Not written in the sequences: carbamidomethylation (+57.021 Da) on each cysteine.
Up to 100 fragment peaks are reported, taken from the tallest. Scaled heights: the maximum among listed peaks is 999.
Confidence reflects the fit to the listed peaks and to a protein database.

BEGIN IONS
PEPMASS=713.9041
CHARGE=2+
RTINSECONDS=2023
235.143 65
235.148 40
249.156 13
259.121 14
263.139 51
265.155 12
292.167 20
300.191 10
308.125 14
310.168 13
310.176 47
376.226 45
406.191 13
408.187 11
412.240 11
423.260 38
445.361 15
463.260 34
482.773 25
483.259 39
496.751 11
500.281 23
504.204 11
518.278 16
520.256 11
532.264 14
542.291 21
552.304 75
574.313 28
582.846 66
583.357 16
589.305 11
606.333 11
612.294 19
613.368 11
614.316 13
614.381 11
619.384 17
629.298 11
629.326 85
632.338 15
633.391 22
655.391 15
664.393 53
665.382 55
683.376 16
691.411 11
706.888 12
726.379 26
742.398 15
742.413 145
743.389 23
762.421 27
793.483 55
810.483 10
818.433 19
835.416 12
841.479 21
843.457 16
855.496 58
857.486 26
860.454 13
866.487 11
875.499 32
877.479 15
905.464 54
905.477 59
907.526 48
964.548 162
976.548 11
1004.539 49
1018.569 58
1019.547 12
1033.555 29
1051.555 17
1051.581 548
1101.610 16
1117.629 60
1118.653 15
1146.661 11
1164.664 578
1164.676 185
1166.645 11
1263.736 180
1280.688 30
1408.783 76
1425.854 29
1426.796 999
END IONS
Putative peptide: YVISGNKLELYK (near certain)
Mods: none | Molecular formula: C67H107N15O19 | Calculated mass: 1425.7868 Da | Precursor error: +4.8 ppm | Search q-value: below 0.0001 | Neutral mass: 1425.794 Da | Order not shown by the fragments: none
Annotated peaks: 235.14 a2, 263.14 b2, 292.17 y2-18, 300.19 VIS internal, 310.18 y2, 376.23 b3, 423.26 y3, 463.26 b4, 482.77 y8^2+, 552.30 y4, 574.31 y10-17^2+, 632.34 b11-17^2+, 665.38 y5, 762.42 b7, 793.48 y6, 857.49 b8-18, 875.50 b8, 907.53 y7, 964.55 y8, 976.55 a9, 1004.54 b9, 1033.56 y9-18, 1051.58 y9, 1117.63 b10, 1146.66 y10-18, 1164.66 y10, 1263.74 y11, 1280.69 b11, 1426.80 precursor

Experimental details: The origin of the sample is Chryseobacterium nematophagum. Sample details: material: culture supernatant (secreted proteins); time: overnight culture; extract: TCA precipitation. The digesting enzyme was trypsin. The data come from timsTOF HT.